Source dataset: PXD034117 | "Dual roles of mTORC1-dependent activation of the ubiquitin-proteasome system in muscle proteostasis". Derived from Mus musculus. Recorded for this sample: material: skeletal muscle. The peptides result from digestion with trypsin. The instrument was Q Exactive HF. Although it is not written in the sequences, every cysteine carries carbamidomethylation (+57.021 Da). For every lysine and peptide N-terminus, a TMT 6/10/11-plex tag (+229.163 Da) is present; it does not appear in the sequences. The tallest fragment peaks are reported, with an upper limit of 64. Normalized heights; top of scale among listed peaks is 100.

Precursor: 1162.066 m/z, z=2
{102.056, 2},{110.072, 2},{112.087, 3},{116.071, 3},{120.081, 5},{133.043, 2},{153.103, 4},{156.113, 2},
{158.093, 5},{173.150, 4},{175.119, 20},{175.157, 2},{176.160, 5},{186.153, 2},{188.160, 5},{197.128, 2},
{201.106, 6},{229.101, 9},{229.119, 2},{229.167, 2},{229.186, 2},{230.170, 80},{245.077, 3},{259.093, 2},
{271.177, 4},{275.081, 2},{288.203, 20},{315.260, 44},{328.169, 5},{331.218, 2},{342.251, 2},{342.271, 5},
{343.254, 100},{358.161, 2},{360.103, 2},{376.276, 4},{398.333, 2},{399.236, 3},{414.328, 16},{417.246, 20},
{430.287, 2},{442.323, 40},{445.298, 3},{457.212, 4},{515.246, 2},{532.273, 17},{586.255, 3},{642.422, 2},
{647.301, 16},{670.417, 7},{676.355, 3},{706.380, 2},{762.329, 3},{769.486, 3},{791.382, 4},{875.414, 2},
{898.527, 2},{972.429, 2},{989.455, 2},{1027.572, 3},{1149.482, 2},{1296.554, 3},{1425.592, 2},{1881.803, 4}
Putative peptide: LVPMVEEFCNLDDDELR (99%)
Molecular formula: C97[13C]4H160N23[15N]O34S2; Calculated mass: 2322.1075 Da; Intensity explained: 89%; Bonds covered: 15 of 16; Protein: Cullin-associated NEDD8-dissociated protein 2 (Cand2, Q6ZQ73); Protein positions: 259-275; Organism: Mus musculus; Neutral mass: 2322.117 Da
Assignments: 175.12 = y1 +R; 288.20 = y2 +L; 417.25 = y3 +E; 532.27 = y4 +D; 647.30 = y5 +D; 762.33 = y6 +D; 875.41 = y7 +L; 989.46 = y8 +N; 1149.48 = y9 +C; 1296.55 = y10 +F; 1425.59 = y11 +E; 1881.80 = y15; 343.25 = b1 +L; 442.32 = b2 +V; 670.42 = b4 +PM; 769.49 = b5 +V; 898.53 = b6 +E; 1027.57 = b7 +E; 158.09 = y1-17; 271.18 = y2-17; 399.24 = y3-18; 515.25 = y4-17; 972.43 = y8-17; 315.26 = a1; 414.33 = a2; 642.42 = a4; 197.13 = internal VP; 201.11 = internal PM-28; 229.10 = internal PM; 229.12 = internal VE; 245.08 = internal DE; 259.09 = internal EE; 275.08 = internal CN; 328.17 = internal VPM; 358.16 = internal VEE; 360.10 = internal DDE; 457.21 = internal PMVE; 586.26 = internal PMVEE; 102.06 = imm E; 112.09 = imm R-17; 120.08 = imm F; 133.04 = imm C(cam); 230.17 = tag ion